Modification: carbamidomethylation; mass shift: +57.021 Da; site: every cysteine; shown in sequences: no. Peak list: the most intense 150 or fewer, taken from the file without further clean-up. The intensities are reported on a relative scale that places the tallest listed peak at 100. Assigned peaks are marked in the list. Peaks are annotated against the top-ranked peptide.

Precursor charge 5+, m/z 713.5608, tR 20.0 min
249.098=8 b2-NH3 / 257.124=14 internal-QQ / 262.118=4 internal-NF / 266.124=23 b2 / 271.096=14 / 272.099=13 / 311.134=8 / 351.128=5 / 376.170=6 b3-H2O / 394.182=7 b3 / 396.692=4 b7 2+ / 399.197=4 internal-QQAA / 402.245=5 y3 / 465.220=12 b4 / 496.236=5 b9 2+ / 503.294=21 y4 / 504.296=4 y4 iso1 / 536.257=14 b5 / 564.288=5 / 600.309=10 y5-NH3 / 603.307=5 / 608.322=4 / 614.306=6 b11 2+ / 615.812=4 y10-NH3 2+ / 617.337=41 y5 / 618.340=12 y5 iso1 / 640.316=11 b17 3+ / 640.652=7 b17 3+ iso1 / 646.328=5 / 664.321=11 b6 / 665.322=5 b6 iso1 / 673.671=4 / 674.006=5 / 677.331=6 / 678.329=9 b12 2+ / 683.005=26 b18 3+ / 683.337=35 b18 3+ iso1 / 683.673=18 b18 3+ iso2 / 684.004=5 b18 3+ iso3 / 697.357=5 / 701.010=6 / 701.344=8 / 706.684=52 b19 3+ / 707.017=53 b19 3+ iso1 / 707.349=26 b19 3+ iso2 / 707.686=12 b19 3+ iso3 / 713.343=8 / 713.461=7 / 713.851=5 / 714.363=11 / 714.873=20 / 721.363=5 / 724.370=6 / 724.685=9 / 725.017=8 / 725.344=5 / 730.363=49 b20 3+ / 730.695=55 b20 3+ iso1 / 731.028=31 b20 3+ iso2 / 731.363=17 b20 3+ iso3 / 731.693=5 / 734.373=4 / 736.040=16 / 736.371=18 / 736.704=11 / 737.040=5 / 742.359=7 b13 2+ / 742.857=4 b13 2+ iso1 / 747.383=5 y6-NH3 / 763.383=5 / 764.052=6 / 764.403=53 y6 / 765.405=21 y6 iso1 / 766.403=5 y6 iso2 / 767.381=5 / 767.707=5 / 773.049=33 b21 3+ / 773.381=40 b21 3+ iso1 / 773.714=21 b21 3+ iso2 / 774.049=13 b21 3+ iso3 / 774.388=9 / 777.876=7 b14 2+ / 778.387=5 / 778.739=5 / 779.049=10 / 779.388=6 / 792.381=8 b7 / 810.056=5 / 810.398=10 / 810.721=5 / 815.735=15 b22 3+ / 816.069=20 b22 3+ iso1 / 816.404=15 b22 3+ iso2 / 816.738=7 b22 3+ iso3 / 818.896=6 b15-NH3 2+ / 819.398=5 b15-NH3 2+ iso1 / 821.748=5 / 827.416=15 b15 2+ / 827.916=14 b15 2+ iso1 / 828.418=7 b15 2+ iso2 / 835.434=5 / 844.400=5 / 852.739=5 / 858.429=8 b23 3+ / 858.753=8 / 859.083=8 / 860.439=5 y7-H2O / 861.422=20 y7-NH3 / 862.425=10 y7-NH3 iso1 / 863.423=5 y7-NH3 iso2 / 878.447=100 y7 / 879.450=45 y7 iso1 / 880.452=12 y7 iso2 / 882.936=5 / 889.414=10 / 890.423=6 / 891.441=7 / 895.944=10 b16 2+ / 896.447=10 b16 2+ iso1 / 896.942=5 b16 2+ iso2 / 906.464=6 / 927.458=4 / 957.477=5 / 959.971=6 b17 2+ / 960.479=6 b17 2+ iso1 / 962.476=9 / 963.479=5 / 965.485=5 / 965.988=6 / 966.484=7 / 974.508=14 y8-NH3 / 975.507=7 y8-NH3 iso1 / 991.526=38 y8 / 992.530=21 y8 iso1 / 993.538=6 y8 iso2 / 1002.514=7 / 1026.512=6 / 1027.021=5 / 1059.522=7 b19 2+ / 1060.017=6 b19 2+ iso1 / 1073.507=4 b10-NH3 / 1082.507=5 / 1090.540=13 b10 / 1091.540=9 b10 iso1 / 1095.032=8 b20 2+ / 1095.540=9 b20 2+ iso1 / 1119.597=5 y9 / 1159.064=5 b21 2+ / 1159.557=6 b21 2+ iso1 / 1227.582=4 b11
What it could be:
* HQQAAQQQAVHQQAVHQQAAQQQLNFNTNLR | very high, 99%
Calculated monoisotopic mass: 3562.7639 Da; Mass error: +1.1 ppm; Explained intensity: 75%; Backbone bonds with an ion: 26 of 30; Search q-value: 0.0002; Organism: Plasmodium falciparum; Order not fixed by the main ion series: H1-Q2, Q8-A9, N29-R31

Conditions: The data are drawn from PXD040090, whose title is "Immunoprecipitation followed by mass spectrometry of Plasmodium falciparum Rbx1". The sample was sourced from Plasmodium falciparum 3D7. Cleavage enzyme: trypsin. Data were collected with HCD fragmentation on Q Exactive HF.